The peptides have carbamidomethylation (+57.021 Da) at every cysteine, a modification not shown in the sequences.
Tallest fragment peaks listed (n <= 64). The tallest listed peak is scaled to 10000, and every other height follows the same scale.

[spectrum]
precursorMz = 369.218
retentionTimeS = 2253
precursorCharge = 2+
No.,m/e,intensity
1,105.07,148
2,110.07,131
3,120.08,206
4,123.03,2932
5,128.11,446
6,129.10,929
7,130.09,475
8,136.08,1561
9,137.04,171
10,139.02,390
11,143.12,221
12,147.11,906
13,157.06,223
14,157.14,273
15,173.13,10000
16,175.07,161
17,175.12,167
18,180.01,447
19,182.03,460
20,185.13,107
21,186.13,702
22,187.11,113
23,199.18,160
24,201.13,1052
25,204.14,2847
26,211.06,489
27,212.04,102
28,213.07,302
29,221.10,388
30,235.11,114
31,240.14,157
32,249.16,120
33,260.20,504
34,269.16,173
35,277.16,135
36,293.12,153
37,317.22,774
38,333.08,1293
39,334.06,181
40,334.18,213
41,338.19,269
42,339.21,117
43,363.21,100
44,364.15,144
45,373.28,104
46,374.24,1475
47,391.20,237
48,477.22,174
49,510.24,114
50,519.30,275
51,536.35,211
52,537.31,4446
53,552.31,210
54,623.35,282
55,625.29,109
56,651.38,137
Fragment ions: [(147.11, "y1 +K"), (204.14, "y2 +G"), (317.22, "y3 +I"), (374.24, "y4 +G"), (537.31, "y5 +Y"), (269.16, "y5²⁺"), (201.13, "b2 +SI"), (129.10, "y1-H2O"), (130.09, "y1-NH3"), (186.13, "y2-H2O"), (187.11, "y2-NH3"), (173.13, "a2"), (221.10, "YG internal"), (249.16, "IY-CO internal"), (277.16, "IY internal"), (334.18, "IYG internal"), (391.20, "YGIG internal"), (136.08, "immonium Y")]
Peptide call: SIYGIGK
Est. probability: 85%
Competing matches: SIYGLGK, probability 15%
Mass alone cannot separate the I and L versions.
Modifications: none | Monoisotopic mass: 736.4119 Da | Matched intensity: 69% | Bond coverage: 5 of 6 | Neutral mass: 736.421 Da

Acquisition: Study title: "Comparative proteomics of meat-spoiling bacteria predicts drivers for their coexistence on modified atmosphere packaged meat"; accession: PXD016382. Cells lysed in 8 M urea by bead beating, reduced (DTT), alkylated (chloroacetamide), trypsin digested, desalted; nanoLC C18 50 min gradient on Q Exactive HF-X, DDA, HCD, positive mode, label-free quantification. The sample: material: bacterial cells; medium: meat simulation medium; time: exponential growth phase. The protein sample was treated with trypsin for digestion. Acquired on Q Exactive HF-X with HCD.